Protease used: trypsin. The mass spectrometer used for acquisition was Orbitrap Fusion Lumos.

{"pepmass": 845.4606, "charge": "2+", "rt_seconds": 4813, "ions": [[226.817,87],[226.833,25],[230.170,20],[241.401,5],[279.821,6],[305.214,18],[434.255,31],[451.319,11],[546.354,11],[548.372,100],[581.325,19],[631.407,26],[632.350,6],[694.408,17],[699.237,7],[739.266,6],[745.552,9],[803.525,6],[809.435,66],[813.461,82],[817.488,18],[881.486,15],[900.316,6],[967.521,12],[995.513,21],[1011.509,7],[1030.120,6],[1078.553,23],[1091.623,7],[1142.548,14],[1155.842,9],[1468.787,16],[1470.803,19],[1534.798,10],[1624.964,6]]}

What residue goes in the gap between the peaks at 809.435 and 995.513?
They sit 186.078 apart, and that matches tryptophan (W) (residue mass 186.079).

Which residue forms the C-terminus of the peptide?
Residue: lysine (K).

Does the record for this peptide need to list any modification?
Yes, record a TMTpro tag on the N-terminus, oxidation on M6 and a TMTpro tag on K8.

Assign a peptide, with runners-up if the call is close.
(+304.21)-EFLDWM(+15.99)PK(+304.21)
Probability: 99%

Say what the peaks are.
451.319	y1 +K(+304.21)
548.372	y2 +P
881.486	y4 +WM(+15.99)
434.255	b1 +(+304.21)-E
581.325	b2 +F
694.408	b3 +L
809.435	b4 +D
995.513	b5 +W
1142.548	b6 +M(+15.99)
631.407	y3-CH4SO
817.488	y4-CH4SO
1078.553	b6-CH4SO
967.521	a5
813.461	precursor-CH4SO^2
305.214	tag ion

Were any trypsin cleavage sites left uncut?
Missed sites: 0.

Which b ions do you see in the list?
b1, b2, b3, b4, b5 and b6.